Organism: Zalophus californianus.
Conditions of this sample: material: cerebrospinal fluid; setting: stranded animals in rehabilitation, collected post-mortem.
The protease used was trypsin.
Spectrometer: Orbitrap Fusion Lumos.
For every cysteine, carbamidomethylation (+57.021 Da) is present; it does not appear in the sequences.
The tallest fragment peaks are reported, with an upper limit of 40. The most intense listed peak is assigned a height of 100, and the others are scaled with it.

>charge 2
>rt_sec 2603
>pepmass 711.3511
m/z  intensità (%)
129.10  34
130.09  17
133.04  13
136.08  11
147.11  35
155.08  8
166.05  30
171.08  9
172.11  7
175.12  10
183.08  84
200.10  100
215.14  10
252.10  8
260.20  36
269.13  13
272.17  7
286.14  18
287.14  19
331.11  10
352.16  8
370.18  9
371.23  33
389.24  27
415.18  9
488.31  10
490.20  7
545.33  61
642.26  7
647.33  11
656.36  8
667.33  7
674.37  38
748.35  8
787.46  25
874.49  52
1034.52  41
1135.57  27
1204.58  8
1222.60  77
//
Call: AQSTCSLEGVEIK (99%)
Elemental formula: C58H100N16O23S | Matched intensity: 85% | Cleavages seen: 11 of 12 | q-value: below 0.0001 | Protein's organism: Zalophus californianus
Peak labels: 129.10 y1-H2O; 130.09 y1-NH3; 133.04 immonium C(cam); 147.11 y1; 172.11 a2; 183.08 b2-NH3; 200.10 b2; 260.20 y2; 269.13 b3-H2O; 286.14 internal EGV; 287.14 b3; 370.18 b4-H2O; 371.23 y3-H2O; 389.24 y3; 415.18 internal EGVE; 488.31 y4; 490.20 internal CSLE; 545.33 y5; 656.36 y6-H2O; 674.37 y6; 787.46 y7; 874.49 y8; 1034.52 y9; 1135.57 y10; 1204.58 y11-H2O; 1222.60 y11